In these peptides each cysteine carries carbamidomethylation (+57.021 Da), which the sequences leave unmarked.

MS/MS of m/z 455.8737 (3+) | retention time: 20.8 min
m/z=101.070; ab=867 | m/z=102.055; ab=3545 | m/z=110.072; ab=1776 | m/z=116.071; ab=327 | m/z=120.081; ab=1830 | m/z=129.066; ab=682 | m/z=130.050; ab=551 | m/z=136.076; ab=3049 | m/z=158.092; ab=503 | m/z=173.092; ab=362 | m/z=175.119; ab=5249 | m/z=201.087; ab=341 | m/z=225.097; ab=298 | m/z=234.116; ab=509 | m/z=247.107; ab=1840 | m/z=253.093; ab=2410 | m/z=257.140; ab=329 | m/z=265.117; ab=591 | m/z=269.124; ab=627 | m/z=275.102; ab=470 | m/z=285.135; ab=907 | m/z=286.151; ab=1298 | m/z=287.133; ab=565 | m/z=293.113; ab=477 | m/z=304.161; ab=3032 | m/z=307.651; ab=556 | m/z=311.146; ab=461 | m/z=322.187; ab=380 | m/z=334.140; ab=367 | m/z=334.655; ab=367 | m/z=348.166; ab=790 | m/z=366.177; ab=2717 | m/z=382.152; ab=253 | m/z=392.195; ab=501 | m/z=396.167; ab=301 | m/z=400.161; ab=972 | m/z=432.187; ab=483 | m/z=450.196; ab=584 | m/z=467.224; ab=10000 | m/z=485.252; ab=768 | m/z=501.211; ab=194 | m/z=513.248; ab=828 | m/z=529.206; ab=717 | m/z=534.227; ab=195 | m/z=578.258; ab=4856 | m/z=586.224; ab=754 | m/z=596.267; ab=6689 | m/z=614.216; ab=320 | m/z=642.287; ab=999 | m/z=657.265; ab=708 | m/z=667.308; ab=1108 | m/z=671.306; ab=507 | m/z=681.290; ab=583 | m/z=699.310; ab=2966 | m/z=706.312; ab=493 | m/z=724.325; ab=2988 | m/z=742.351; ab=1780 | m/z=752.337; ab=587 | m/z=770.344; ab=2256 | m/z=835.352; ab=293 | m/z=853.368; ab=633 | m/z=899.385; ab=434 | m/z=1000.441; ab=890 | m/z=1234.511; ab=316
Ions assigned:
m/z 467.224: y3
m/z 596.267: y4
m/z 175.119: y1
m/z 578.258: y4-H2O
m/z 102.055: immonium E
m/z 136.076: immonium Y
m/z 304.161: y2
m/z 724.325: y6
m/z 699.310: b6
m/z 366.177: b3
m/z 253.093: DH internal
m/z 770.344: b7
m/z 120.081: immonium F
m/z 742.351: a7
m/z 110.072: immonium H
m/z 286.151: y2-H2O
m/z 667.308: y5
m/z 642.287: b5
m/z 400.161: DHF internal
m/z 285.135: HF internal
m/z 1000.441: y8
m/z 101.070: GA-CO internal
m/z 513.248: b4
m/z 348.166: b3-H2O
m/z 485.252: a4
m/z 529.206: DHFE internal
m/z 129.066: GA internal
m/z 853.368: y7
m/z 265.117: EY-CO internal
m/z 752.337: b7-H2O
m/z 450.196: b8(2+)
m/z 287.133: y2-NH3
m/z 234.116: y3(2+)
m/z 158.092: y1-NH3
m/z 706.312: y6-H2O
m/z 293.113: EY internal
m/z 275.102: EY-H2O internal
m/z 899.385: b8
m/z 334.140: FEG internal
m/z 173.092: AE-CO internal
m/z 201.087: AE internal
m/z 257.140: HF-CO internal
m/z 1234.511: y10-H2O
m/z 225.097: DH-CO internal
m/z 835.352: y7-H2O
Best hit: LDHFEGAEYER
How sure: 0.99
Mods: none
Elemental formula: C60H84N16O21
Monoisotopic mass: 1364.5997 Da
Error: -0.3 ppm
Intensity explained: 88%
Cleavages seen: 8 of 10
Taxon: Sordaria macrospora
Observed mass: 1364.599 Da

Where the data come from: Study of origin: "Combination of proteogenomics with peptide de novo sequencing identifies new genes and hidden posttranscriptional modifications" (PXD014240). In terms of species, the sample is from Sordaria macrospora. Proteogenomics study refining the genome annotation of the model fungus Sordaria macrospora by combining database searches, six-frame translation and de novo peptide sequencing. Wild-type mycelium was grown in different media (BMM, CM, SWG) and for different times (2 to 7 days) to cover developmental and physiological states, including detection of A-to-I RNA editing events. The sample was digested using trypsin.